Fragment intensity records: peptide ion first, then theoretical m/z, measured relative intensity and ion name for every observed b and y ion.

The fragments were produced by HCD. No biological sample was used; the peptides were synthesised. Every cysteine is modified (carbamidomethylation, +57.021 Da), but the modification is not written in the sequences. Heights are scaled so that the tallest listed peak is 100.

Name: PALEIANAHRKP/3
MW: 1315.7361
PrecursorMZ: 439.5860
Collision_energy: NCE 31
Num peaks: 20
116.071 55 y(1)
169.097 100 b(2)
244.166 10 y(2)
269.166 12 y(4)^2
282.181 18 b(3)
304.685 9 y(5)^2
397.225 36 y(7)^2
400.267 27 y(3)
411.224 53 b(4)
453.767 40 y(8)^2
518.288 42 y(9)^2
524.308 19 b(5)
537.326 51 y(4)
574.830 81 y(10)^2
608.363 39 y(5)
610.349 73 y(11)^2
722.406 60 y(6)
793.443 72 y(7)
906.527 30 y(8)
1035.569 17 y(9)

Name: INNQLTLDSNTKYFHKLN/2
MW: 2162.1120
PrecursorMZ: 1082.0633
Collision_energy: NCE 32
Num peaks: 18
228.134 72 b(2)
342.177 47 b(3)
374.240 52 y(3)
470.236 100 b(4)
511.299 61 y(4)
583.320 24 b(5)
658.367 20 y(5)
821.430 23 y(6)
895.447 20 b(15)^2
949.525 18 y(7)
959.495 29 b(16)^2
968.500 19 y(16)^2
1016.037 25 b(17)^2
1251.648 35 y(10)
1366.675 43 y(11)
1479.759 22 y(12)
1580.807 51 y(13)
1693.891 24 y(14)

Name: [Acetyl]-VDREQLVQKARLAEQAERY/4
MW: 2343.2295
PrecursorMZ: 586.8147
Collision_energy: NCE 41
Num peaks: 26
182.081 3 y(1)
257.113 2 b(2)
338.182 13 y(2)
413.214 11 b(3)
455.925 1 b(11)^3
467.225 4 y(3)
538.262 15 y(4)
542.257 24 b(4)
568.296 3 y(9)^2
603.815 20 y(10)^2
666.321 15 y(5)
667.862 38 y(11)^2
670.315 100 b(5)
696.715 2 y(17)^3
731.892 59 y(12)^2
735.057 7 y(18)^3
781.426 26 y(13)^2
783.400 48 b(6)
795.363 7 y(6)
837.968 6 y(14)^2
839.965 4 b(14)^2
866.400 9 y(7)
882.468 10 b(7)
901.997 2 y(15)^2
979.484 10 y(8)
1010.527 3 b(8)

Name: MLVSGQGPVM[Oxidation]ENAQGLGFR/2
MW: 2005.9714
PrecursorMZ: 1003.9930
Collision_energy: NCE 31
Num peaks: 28
175.119 22 y(1)
245.132 100 b(2)
322.187 10 y(2)
344.200 30 b(3)
379.209 54 y(3)
431.232 12 b(4)
488.254 5 b(5)
492.293 13 y(4)
549.314 57 y(5)
616.312 7 b(6)
667.830 23 y(12)^2
673.334 8 b(7)
677.373 29 y(6)
696.340 25 y(13)^2
748.410 33 y(7)
760.370 6 y(14)^2
788.880 5 y(15)^2
832.396 7 y(16)^2
862.453 40 y(8)
881.931 3 y(17)^2
991.496 47 y(9)
1138.531 41 y(10)
1237.599 6 y(11)
1334.652 36 y(12)
1391.674 63 y(13)
1519.732 7 y(14)
1576.754 16 y(15)
1663.786 15 y(16)

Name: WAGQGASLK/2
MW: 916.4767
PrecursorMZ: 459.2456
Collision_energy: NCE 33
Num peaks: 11
147.113 25 y(1)
258.124 12 b(2)
260.197 10 y(2)
315.145 4 b(3)
347.229 21 y(3)
418.266 7 y(4)
475.287 32 y(5)
603.346 14 y(6)
660.367 100 y(7)
731.405 95 y(8)
771.378 1 b(8)

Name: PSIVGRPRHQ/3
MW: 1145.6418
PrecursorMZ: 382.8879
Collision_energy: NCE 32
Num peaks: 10
147.076 11 y(1)
185.092 6 b(2)
284.135 9 y(2)
375.710 2 y(6)^2
425.244 14 y(7)^2
481.786 21 y(8)^2
525.302 100 y(9)^2
537.289 15 y(4)
750.412 3 y(6)
849.480 1 y(7)